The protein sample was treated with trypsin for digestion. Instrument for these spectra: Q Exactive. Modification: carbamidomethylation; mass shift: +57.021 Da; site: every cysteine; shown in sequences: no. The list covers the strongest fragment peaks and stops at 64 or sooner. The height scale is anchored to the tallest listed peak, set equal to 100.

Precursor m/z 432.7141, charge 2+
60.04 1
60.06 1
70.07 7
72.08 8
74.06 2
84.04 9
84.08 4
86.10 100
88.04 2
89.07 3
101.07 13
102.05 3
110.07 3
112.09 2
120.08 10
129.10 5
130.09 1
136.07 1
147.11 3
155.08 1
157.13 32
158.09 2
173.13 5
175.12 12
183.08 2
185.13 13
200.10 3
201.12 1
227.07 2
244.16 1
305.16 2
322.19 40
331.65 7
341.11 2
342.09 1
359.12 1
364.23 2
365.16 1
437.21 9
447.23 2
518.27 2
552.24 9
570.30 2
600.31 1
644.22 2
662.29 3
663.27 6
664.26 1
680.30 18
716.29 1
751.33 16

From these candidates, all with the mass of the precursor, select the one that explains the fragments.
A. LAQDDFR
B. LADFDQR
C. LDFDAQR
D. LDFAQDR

Answer A: LAQDDFR.

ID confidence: very strong
Assignments: 86.10: immonium L/I | 322.19: y(2) | 157.13: a(2) | 680.30: y(5) | 751.33: y(6) | 101.07: immonium Q | 185.13: b(2) | 175.12: y(1) | 120.08: immonium F | 84.04: immonium Q-NH3 | 437.21: y(3) | 552.24: y(4) | 331.65: y(5)-H2O²⁺ | 663.27: y(5)-NH3 | 200.10: internal AQ | 662.29: y(5)-H2O | 305.16: y(2)-NH3 | 158.09: y(1)-NH3 | 88.04: immonium D | 112.09: immonium R-NH3 | 359.12: internal QDD